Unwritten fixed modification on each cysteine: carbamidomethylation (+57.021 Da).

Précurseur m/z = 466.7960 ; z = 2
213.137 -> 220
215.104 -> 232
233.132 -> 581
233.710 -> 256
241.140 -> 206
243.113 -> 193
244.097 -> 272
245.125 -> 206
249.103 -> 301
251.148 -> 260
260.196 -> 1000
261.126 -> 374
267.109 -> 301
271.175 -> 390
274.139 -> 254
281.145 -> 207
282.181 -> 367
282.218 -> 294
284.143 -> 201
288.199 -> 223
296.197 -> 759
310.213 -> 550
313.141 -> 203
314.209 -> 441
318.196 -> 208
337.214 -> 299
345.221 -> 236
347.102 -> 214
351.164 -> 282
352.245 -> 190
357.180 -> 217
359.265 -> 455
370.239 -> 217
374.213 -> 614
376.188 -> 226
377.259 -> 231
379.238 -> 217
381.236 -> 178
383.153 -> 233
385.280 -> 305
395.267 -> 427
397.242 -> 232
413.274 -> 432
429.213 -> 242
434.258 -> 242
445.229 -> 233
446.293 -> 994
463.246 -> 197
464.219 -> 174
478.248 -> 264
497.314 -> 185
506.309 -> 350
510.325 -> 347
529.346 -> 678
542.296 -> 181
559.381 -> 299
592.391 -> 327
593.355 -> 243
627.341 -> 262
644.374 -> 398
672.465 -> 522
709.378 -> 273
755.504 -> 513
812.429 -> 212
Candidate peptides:
* IM(ox)ILSVLK: firm
Monoisotopic mass: 931.5776 Da | Precursor error: -0.2 ppm | Share of listed intensity explained: 39% | Bonds covered: 5 of 7 | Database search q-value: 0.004 | Measured neutral mass: 931.577 Da | Order not shown by the fragments: I1-M2, L7-K8
Annotated peaks: 260.20 -> y2, 359.27 -> y3, 446.29 -> y4, 559.38 -> y5, 672.47 -> y6, 261.13 -> b2, 374.21 -> b3, 755.50 -> y7-CH4SO, 243.11 -> b2-H2O, 310.21 -> b3-CH4SO, 510.33 -> b5-CH4SO, 233.13 -> a2, 296.20 -> internal ILS-H2O, 314.21 -> internal ILS, 413.27 -> internal ILSV

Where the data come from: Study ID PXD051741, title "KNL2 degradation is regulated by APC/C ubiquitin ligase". The sample originates from Arabidopsis thaliana. Sample details: extract: IgG bead affinity purification, in-gel tryptic digest. Protease: trypsin. The instrument in this experiment was maXis.